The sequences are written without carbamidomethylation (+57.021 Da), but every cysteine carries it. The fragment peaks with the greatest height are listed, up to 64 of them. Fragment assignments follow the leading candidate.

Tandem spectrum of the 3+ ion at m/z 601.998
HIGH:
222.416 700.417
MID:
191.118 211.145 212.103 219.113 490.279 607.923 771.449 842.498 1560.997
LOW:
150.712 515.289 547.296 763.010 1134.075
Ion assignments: y4 490.279 | y6 700.417 | y7 771.449 | y8 842.498 | b2 219.113 | a2 191.118 | internal PL 211.145
Best hit: FATASALAASAAAPLLMAR
Probability correct: 90%
Other contenders: -
Modified residues: none
Molecular formula: C80H134N22O23S
Calculated monoisotopic mass: 1802.9713 Da
Explained intensity: 59%
Bonds covered: 5 of 18
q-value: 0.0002
Protein match: Large ribosomal subunit protein uL4 C-terminal domain-containing protein (SMACR_02606, A0A8S9A057)
Organism: Sordaria macrospora
Order taken from the database: F1-A2, T3-A11, P14-L15, L16-R19

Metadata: Organism of origin: Sordaria macrospora. Recorded for this sample: material: mycelium, biotin affinity-enriched proteins; medium: Biomalt maize medium. The peptides result from digestion with trypsin. The instrument used was Q Exactive HF. Processing: isotope clusters collapsed and converted to charge 1; other peaks left as measured.